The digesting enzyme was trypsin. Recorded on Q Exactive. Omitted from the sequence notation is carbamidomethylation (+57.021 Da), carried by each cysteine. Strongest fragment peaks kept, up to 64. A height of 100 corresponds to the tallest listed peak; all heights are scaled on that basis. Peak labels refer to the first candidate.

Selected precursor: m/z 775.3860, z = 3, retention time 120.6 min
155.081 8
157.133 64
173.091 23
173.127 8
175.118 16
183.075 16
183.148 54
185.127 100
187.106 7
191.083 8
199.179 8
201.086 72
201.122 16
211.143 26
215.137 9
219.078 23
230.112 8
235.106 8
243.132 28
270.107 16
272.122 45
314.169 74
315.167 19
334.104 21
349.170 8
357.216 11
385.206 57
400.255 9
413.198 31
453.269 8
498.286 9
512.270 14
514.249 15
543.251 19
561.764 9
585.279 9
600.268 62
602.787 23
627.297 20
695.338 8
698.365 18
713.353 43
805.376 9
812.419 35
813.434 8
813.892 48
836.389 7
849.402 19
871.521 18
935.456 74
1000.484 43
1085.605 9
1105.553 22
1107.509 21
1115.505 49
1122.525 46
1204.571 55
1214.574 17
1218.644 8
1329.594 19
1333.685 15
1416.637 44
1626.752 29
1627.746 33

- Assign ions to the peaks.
  157.133 -> a2, 173.091 -> int(AE-CO), 173.127 -> int(IS-CO), 183.075 -> int(AE-H2O), 183.148 -> int(PI-CO), 185.127 -> b2, 201.086 -> int(AE), 201.122 -> int(IS), 211.143 -> int(PI), 215.137 -> int(LE-CO), 235.106 -> y4-NH3 2+, 243.132 -> int(LE), 272.122 -> int(AEA), 314.169 -> b3, 349.170 -> y3, 385.206 -> b4, 413.198 -> int(PISD), 498.286 -> b5, 512.270 -> int(PISDV), 543.251 -> y5, 600.268 -> y6, 627.297 -> int(PISDVD), 695.338 -> y7-H2O, 698.365 -> b7, 713.353 -> y7, 805.376 -> y16-NH3 2+, 812.419 -> y8, 813.892 -> y16 2+, 849.402 -> y17 2+, 1000.484 -> y10, 1115.505 -> y11, 1214.574 -> y12, 1329.594 -> y13, 1416.637 -> y14, 1626.752 -> y16, 1627.746 -> y16 M+1

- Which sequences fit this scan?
  LAEALEAPISDVDGMVIGGHSDK (confident)

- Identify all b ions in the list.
  b2, b3, b4, b5 and b7.

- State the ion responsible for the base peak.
  The peak at m/z 185.127 comes from b2, that is, the first 2 residues (LA), charge 1+.